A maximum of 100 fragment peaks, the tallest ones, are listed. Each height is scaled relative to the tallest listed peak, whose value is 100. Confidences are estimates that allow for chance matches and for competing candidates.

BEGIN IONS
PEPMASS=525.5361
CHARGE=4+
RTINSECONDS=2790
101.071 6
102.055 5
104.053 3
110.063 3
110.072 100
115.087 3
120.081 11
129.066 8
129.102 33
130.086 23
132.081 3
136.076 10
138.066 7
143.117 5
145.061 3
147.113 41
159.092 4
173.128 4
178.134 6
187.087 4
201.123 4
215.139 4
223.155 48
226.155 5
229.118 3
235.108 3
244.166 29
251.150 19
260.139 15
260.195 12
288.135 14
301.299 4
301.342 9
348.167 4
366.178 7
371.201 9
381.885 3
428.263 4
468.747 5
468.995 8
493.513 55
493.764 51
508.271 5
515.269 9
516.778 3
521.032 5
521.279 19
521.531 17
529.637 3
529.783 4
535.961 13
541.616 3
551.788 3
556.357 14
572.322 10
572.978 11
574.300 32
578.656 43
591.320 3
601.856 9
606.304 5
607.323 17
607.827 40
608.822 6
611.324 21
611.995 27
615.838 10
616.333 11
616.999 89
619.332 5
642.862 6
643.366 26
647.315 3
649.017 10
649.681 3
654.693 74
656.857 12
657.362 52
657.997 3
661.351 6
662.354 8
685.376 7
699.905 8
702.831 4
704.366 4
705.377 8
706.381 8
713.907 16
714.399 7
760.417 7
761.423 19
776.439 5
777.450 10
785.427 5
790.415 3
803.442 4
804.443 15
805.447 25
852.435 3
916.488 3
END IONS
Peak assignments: {"147.113": "y1 +K", "556.357": "y5", "572.322": "y11(2+)", "381.885": "y11(3+)", "615.838": "y12(2+) +S", "529.637": "y15(3+) +SLR", "578.656": "y16(3+) +F", "616.999": "y17(3+) +D", "654.693": "y18(3+) +I", "251.150": "b2 +HI", "366.178": "b3 +D", "515.269": "b14(3+)", "129.102": "y1-18", "130.086": "y1-17", "607.323": "y12-17(2+)", "685.376": "y13-17(2+)", "785.427": "y15-17(2+)", "916.488": "y17-17(2+)", "348.167": "b3-18", "852.435": "b7-17", "223.155": "a2", "521.032": "precursor-18(4+)", "521.279": "precursor-17(4+)", "173.128": "SL-28 internal", "201.123": "SL internal", "229.118": "ID internal", "235.108": "FS internal", "110.072": "imm H", "120.081": "imm F", "136.076": "imm Y", "521.531": "precursor-17(4+) 13C", "616.333": "y12(2+) 13C"}
Proposed peptide: HIDFSLRSPYGGGRPGRVK
Assignment confidence: very likely, 90%
Calculated monoisotopic mass: 2098.1184 Da; Share of listed intensity explained: 47%; Bond coverage: 8 of 18; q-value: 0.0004; Protein: Small ribosomal subunit protein uS4 (Rps9, Q6ZWN5); Order not fixed by the main ion series: S5-R7, P9-R14, P15-V18

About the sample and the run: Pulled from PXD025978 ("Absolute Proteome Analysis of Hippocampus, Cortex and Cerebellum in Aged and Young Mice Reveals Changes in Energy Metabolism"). The sample material stems from Mus musculus. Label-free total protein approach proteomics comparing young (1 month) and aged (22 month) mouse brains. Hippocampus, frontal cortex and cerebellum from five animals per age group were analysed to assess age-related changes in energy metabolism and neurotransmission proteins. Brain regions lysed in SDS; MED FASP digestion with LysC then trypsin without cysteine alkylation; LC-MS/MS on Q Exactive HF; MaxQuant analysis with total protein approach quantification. Sample details: strain: C57BL/10J; extract: SDS lysate, MED FASP LysC and trypsin digest. The digestion used trypsin. Acquisition details: instrument Q Exactive HF, fragmentation HCD.